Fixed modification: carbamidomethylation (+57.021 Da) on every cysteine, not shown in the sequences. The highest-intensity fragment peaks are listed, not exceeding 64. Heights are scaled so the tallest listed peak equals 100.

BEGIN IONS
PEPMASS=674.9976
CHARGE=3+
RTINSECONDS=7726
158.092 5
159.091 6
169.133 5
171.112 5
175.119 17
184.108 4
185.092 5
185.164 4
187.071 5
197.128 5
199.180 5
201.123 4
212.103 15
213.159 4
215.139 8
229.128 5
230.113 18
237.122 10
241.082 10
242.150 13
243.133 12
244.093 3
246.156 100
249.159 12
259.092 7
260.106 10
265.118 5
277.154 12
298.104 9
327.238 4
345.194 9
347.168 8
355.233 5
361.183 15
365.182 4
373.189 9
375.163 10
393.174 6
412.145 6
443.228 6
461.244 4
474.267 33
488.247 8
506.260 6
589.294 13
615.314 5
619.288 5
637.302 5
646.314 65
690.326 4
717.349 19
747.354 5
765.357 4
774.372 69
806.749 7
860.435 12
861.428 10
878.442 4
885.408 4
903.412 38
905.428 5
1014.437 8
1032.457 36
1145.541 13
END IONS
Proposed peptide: GATYLMAGLIEEGAGDLDAR [99%]
Chemical formula: C86H139N23O31S
Calculated mass: 2021.9728 Da
Intensity explained: 84%
Bonds covered: 16 of 19
Protein match: Peptidase, M16 family (SPO3370, Q5LN42)
Species: Ruegeria pomeroyi
Precursor neutral mass: 2021.971 Da
Peak identities:
246.16: y2
774.37: y8
646.31: y6
903.41: y9
1032.46: y10
474.27: y4
717.35: y7
230.11: b3
175.12: y1
212.10: b3-18
361.18: y3
1145.54: y11
242.15: internal AGL
589.29: y5
860.44: b9-18
249.16: internal YL-28
243.13: internal IE
277.15: internal YL
237.12: internal TY-28
241.08: internal EE-18
260.11: internal MAG
375.16: b4-18
373.19: internal LMAG
488.25: b5-18
215.14: internal IE-28
259.09: internal EE
393.17: b4
506.26: b5
187.07: internal EG
747.35: b8-18
355.23: internal AGLI
265.12: internal TY
229.13: y2-17
619.29: b6-18
171.11: internal GL
637.30: b6
158.09: y1-17
885.41: y9-18
765.36: b8
365.18: a4
690.33: b7-18
878.44: b9
244.09: internal AGD

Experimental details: Species listed for the study: Alteromonas macleodii and Ruegeria pomeroyi DSS-3. Enzyme: trypsin. Mass spectrometer: Orbitrap Fusion.